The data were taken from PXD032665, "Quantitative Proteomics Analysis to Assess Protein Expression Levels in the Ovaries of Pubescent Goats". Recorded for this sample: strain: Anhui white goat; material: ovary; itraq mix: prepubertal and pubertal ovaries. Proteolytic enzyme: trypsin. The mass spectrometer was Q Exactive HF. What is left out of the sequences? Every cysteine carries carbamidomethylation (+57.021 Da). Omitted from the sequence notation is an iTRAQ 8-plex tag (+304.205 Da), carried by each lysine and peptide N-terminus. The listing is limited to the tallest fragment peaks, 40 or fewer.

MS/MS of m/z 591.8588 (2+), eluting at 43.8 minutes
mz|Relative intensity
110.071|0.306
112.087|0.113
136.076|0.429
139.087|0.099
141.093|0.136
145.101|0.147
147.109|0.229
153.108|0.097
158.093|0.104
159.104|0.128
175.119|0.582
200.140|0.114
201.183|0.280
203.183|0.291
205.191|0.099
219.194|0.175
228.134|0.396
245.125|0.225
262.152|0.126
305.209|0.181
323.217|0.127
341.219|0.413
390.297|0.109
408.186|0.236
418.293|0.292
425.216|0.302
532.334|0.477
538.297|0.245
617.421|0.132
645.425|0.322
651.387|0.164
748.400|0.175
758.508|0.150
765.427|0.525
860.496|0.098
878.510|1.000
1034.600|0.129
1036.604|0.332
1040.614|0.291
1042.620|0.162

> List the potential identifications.
INLIYSR, 99%

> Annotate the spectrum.
immonium R-NH3 at 112.087 | immonium Y at 136.076 | y1-NH3 at 158.093 | y1 at 175.119 | NL-CO internal at 200.140 | NL internal at 228.134 | y2-NH3 at 245.125 | y2 at 262.152 | NLI internal at 341.219 | a1 at 390.297 | y3-NH3 at 408.186 | b1 at 418.293 | y3 at 425.216 | b2 at 532.334 | y4 at 538.297 | a3 at 617.421 | b3 at 645.425 | y5 at 651.387 | y6-NH3 at 748.400 | b4 at 758.508 | y6 at 765.427

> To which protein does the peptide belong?
Delta(3,5)-Delta(2,4)-dienoyl-CoA isomerase, mitochondrial (A0A8C2RFF6), residues 414 to 420; the same sequence is also encoded elsewhere (other genes: 3).

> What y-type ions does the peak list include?
y1, y2, y3, y4, y5 and y6.

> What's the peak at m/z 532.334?
m/z 532.334 is labelled b2, which refers to the first 2 residues (IN), charge 1+.

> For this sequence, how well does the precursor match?
Compared with the calculated m/z (591.8610), the error amounts to -3.8 ppm.